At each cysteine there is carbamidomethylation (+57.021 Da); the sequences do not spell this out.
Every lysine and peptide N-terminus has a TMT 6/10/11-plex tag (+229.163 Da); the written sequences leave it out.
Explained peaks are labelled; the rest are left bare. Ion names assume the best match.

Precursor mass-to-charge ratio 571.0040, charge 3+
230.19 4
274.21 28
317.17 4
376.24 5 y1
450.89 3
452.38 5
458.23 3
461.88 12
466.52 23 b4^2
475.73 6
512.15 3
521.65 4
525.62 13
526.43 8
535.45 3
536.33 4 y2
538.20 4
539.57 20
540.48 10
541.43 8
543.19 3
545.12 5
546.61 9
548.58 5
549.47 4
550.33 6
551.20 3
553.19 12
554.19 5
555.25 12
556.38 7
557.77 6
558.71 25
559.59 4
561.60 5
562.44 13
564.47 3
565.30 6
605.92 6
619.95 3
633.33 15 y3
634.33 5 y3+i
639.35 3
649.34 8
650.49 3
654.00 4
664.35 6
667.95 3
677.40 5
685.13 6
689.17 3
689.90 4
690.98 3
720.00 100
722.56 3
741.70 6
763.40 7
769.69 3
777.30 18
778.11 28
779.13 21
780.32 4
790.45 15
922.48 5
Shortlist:
1) LKACFPCK (strong)
Calculated mass: 1709.9929 Da
Mass error: -1.6 ppm
Backbone bonds with an ion: 4 of 7
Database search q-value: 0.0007
Protein's organism: Rattus norvegicus

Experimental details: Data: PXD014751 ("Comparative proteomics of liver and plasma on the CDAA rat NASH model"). Origin (species): Rattus norvegicus. Conditions of this sample: strain: Han Wistar (RjHan:WI); time: 12 weeks on diet; diet: CDAA and CSAA animals mixed in one TMT plex. Digestion: trypsin. Run on Orbitrap Fusion Lumos, fragmented with CID. MS2 resolution: low (0.5 m/z tolerance).